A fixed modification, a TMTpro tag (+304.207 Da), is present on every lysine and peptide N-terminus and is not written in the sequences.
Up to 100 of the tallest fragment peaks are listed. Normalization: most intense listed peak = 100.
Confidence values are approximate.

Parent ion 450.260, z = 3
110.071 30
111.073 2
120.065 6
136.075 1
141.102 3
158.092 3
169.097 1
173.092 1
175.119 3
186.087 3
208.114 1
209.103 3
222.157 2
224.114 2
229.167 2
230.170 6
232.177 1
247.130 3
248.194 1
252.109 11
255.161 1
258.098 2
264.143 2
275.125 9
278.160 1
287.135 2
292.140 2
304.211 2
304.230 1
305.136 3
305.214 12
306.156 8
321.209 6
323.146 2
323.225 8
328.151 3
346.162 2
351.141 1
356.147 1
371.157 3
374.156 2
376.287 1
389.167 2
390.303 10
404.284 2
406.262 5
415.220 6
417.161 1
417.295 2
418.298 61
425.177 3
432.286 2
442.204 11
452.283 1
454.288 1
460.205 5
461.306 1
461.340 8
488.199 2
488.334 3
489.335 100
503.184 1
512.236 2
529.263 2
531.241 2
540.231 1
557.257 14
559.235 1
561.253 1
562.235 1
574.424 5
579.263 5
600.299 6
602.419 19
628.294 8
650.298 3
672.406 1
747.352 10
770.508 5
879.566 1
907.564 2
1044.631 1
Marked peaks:
120.065	y1
442.204	y4
579.263	y5
650.298	y6
747.352	y7
418.298	b1
489.335	b2
602.419	b3
770.508	b5
907.564	b6
454.288	b6++
1044.631	b7
173.092	y2-H2O
287.135	y3-H2O
425.177	y4-NH3
561.253	y5-H2O
562.235	y5-NH3
390.303	a1
461.340	a2
574.424	a3
879.566	a6
141.102	internal PA-CO
158.092	internal NA-CO
169.097	internal PA
186.087	internal NA
209.103	internal AH
224.114	internal HN-CO
247.130	internal HH-CO
252.109	internal HN
275.125	internal HH
306.156	internal PAH
323.146	internal HNA
346.162	internal AHH
389.167	internal HHN
460.205	internal AHHN
557.257	internal PAHHN
628.294	internal PAHHNA
110.071	immonium H
305.214	cleaved tag
111.073	immonium H M+1
Rank 1: LALPAHHNAT
Estimated confidence: 99%
Also possible: none found
Modified residues: only the fixed ones
Chemical formula: C54[13C]7H98N16[15N]2O16
Explained intensity: 79%
Bonds covered: 8 of 9
Taxon: Mus musculus
Stretches of unproven order: N8-A9

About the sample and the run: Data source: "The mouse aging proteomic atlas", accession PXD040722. Species of origin: Mus musculus. Sample details: strain: C57BL/6J; genotype: wild type; mixed in run: ages 6, 15, 24 and 30 months. Digest: trypsin. MS/MS acquired on Orbitrap Fusion Lumos.